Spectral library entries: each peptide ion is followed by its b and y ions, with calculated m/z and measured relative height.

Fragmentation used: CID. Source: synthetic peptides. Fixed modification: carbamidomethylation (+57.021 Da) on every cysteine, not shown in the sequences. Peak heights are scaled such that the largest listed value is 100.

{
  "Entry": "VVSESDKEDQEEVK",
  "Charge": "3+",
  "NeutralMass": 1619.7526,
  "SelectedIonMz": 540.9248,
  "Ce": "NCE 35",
  "MZ": [188.12,199.14,246.18,252.64,286.18,316.67,373.19,374.18,375.22,415.22,437.71,438.70,495.22,502.25,504.27,559.25,560.26,603.78,617.28,623.78,632.33,668.30,688.30,737.83,745.37,747.35,761.35,874.42,876.39,989.44,1004.49,1117.50,1119.52,1206.55,1246.54,1375.59],
  "rel_int": [1,100,22,1,7,1,1,2,3,4,2,1,7,35,8,3,12,35,2,6,12,45,18,11,2,6,97,2,4,1,1,1,1,1,1,1],
  "assignment": ["y3^2+","b2","y2","y4^2+","b3","y5^2+","b7^2+","y6^2+","y3","b4","b8^2+","y7^2+","b9^2+","b5","y4","b10^2+","y9^2+","y10^2+","b6","b11^2+","y5","y11^2+","b12^2+","b13^2+","b7","y6","y13^2+","b8","y7","b9","y8","b10","y9","y10","b11","b12"]
}

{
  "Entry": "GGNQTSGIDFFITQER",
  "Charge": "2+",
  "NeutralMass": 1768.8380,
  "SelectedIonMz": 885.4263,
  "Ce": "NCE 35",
  "MZ": [304.16,357.15,432.22,458.20,528.26,533.27,545.23,602.25,613.31,646.35,707.35,715.34,771.38,793.42,828.40,830.36,856.92,940.49,977.43,1055.52,1124.50,1168.60,1225.62,1237.58,1312.65,1338.63,1413.70,1466.69,1541.76,1595.73],
  "rel_int": [5,3,10,6,4,65,4,2,1,37,1,13,5,39,3,11,1,33,12,100,12,14,43,28,46,6,22,5,1,4],
  "assignment": ["y2","b4","y3","b5","y8^2+","y4","b6","b7","y10^2+","y5","y12^2+","b8","y13^2+","y6","y14^2+","b9","y15^2+","y7","b10","y8","b11","y9","y10","b12","y11","b13","y12","b14","y13","b15"]
}

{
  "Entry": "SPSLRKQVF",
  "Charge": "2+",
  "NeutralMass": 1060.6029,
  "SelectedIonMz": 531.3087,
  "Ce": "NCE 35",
  "MZ": [166.09,185.09,261.16,265.15,271.16,272.12,335.21,339.21,385.21,393.21,395.75,399.24,439.27,448.77,487.79,521.31,541.31,669.40,677.41,790.49,797.46,877.53,896.53,974.58],
  "rel_int": [3,7,1,8,1,2,2,2,1,9,3,24,49,100,23,8,7,18,7,8,15,12,2,1],
  "assignment": ["y1","b2","y4^2+","y2","b5^2+","b3","b6^2+","y5^2+","b4","y3","y6^2+","b7^2+","y7^2+","b8^2+","y8^2+","y4","b5","b6","y5","y6","b7","y7","b8","y8"]
}